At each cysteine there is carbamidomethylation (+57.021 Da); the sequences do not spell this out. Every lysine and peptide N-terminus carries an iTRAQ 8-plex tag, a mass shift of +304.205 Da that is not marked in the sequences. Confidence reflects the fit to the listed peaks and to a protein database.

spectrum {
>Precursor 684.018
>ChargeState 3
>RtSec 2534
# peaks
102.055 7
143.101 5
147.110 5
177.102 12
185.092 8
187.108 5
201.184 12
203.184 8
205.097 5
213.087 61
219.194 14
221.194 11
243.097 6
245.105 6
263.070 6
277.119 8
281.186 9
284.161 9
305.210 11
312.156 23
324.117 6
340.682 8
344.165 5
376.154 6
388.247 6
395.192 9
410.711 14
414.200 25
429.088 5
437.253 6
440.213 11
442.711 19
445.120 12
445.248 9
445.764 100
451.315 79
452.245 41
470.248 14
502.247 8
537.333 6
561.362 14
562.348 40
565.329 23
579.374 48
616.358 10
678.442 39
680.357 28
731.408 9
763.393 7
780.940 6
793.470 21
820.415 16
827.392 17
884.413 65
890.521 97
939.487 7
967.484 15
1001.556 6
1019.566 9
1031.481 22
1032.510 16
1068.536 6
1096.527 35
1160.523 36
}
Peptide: M[Oxidation]IDM[Oxidation]GFEPDVQK - almost certain
Molecular formula: C75[13C]14H144N20[15N]2O28S2 | Explained intensity: 77% | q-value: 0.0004 | Source protein: Probable ATP-dependent RNA helicase DDX23 (Ddx23, A6KC96) | Residues: 553-564 | Measured neutral mass: 2049.032 Da | Order not fixed by the main ion series: none
Fragment ions:
102.055: imm. E
177.102: GF-CO internal
185.092: PD-CO internal
205.097: GF internal
213.087: PD internal
263.070: DM[Oxidation] internal
277.119: FE internal
305.210: whole tag
312.156: PDV internal
376.154: IDM[Oxidation] internal
437.253: y5-NH3^2+
440.213: PDVQ internal
445.764: y5^2+
451.315: y1
452.245: b1
537.333: a2
561.362: y2-H2O
562.348: y2-NH3
565.329: b2
579.374: y2
616.358: b3-CH4SO
678.442: y3
680.357: b3
763.393: b4-CH4SO
793.470: y4
820.415: b5-CH4SO
827.392: b4
884.413: b5
890.521: y5
967.484: b6-CH4SO
1001.556: y6-H2O
1019.566: y6
1031.481: b6
1096.527: b7-CH4SO
1160.523: b7

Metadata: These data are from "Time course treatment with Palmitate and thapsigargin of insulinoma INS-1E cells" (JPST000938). The sample is from Rattus rattus. Sample conditions: material: INS-1E insulinoma cells; strain: INS-1E. Proteins were proteolysed with trypsin. For these measurements the instrument was LTQ Orbitrap Velos and fragmentation was done by HCD.